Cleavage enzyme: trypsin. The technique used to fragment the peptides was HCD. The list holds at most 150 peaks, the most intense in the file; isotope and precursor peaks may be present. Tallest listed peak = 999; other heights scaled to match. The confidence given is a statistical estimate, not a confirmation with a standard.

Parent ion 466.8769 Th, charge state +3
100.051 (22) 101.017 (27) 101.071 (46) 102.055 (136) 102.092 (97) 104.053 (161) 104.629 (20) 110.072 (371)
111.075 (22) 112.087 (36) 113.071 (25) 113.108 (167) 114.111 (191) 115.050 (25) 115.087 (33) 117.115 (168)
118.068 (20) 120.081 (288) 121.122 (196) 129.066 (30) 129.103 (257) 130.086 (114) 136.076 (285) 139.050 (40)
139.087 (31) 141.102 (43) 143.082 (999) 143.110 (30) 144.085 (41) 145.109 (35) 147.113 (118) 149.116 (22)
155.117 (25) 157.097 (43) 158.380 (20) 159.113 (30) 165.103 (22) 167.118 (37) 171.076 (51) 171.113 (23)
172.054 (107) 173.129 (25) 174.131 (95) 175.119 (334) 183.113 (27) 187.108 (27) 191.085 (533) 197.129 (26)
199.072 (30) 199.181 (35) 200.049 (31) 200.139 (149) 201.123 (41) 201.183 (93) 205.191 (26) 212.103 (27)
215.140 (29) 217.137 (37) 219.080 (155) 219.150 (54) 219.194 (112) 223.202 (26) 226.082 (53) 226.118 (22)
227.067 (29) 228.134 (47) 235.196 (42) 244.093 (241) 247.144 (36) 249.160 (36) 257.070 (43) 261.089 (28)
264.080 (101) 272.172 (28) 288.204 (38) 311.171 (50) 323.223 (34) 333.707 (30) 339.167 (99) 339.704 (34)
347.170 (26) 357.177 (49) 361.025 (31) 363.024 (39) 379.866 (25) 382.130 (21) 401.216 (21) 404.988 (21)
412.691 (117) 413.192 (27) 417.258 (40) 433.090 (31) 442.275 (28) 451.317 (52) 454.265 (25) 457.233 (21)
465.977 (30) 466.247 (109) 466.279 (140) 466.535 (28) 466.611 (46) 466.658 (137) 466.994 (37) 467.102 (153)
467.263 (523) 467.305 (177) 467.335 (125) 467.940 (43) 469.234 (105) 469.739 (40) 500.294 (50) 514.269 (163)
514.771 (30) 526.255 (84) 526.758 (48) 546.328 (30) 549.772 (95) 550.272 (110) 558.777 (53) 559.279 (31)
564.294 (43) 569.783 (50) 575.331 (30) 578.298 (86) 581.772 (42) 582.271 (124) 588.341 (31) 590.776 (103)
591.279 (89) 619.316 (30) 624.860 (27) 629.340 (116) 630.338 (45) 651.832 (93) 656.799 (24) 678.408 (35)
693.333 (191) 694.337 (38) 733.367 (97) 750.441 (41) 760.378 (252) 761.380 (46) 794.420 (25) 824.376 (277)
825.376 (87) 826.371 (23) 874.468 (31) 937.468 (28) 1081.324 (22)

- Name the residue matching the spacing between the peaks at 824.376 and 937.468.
  The distance between the peaks is 113.092, which fits the residue mass of leucine or isoleucine (L/I), 113.084.

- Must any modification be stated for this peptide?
  Yes, report oxidation on M8.

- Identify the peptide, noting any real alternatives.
  SMENIMEM(ox)NKR
Confidence: confident, 99%

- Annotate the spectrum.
  191.085 a2
175.119 y1
824.376 y6
760.378 y6-CH4SO
693.333 y5
104.053 Imm-M
219.080 b2
102.055 Imm-E
412.691 y6++
629.340 y5-CH4SO
469.234 y7++
590.776 y9++
339.167 int. ENI-H2O
591.279 y9++ isotope
825.376 y6 isotope
526.255 y8++
558.777 y9-CH4SO++
500.294 y4-CH4SO
357.177 int. ENI
526.758 y8++ isotope
761.380 y6-CH4SO isotope
630.338 y5-CH4SO isotope
564.294 y4
581.772 y9-H2O++
417.258 y3
469.739 y7++ isotope
694.337 y5 isotope
112.087 Imm-R-NH3
559.279 y9-CH4SO++ isotope
937.468 y7
413.192 y6++ isotope
347.170 y5++

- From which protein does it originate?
  Disks large homolog 1 (DLG1, Q12959), residues 834 to 844.